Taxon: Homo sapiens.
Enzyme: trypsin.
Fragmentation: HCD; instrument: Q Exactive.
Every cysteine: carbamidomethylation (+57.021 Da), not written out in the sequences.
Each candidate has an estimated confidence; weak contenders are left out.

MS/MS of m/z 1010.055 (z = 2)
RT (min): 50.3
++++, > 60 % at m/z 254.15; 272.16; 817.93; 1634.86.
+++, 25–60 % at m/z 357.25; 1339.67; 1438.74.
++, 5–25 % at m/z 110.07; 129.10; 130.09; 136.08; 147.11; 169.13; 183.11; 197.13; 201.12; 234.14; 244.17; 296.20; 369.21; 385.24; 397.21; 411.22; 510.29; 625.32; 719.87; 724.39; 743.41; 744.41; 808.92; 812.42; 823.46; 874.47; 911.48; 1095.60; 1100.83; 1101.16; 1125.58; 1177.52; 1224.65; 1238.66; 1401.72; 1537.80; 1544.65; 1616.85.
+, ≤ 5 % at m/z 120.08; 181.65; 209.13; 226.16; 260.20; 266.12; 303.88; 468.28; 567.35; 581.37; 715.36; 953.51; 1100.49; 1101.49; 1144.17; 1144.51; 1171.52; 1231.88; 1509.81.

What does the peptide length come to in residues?
19 amino acid residues.

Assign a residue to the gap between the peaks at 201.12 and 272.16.
Subtraction gives 71.04, which matches the residue mass of alanine (A) (71.04).

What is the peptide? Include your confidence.
ISALPVVDESGKVVDIYSK [near certain, 99%]

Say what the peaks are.
m/z 129.10: y1-H2O+
m/z 130.09: y1-NH3+
m/z 136.08: immonium Y
m/z 147.11: y1+
m/z 169.13: int(PV-CO)
m/z 183.11: b2-H2O+
m/z 197.13: int(PV)
m/z 201.12: b2+
m/z 234.14: y2+
m/z 244.17: a3+
m/z 254.15: b3-H2O+
m/z 272.16: b3+
m/z 296.20: int(PVV)
m/z 357.25: a4+
m/z 369.21: int(SALP)
m/z 385.24: b4+
m/z 397.21: y3+
m/z 411.22: int(PVVD)
m/z 510.29: y4+
m/z 581.37: b6+
m/z 625.32: y5+
m/z 719.87: y13++
m/z 724.39: y6+
m/z 808.92: y15-H2O++
m/z 817.93: y15++
m/z 823.46: y7+
m/z 874.47: y16++
m/z 953.51: y18++
m/z 1095.60: y10+
m/z 1224.65: y11+
m/z 1339.67: y12+
m/z 1438.74: y13+
m/z 1509.81: b15+
m/z 1537.80: y14+
m/z 1616.85: y15-H2O+
m/z 1634.86: y15+

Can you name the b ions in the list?
b2, b3, b4, b6 and b15.

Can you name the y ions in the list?
y1, y2, y3, y4, y5, y6, y7, y10, y11, y12, y13, y14, y15, y16 and y18.

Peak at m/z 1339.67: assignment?
Assignment for m/z 1339.67: y12+, i.e. the last 12 residues (DESGKVVDIYSK), charge 1+.

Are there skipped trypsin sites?
1 left uncut: after K12.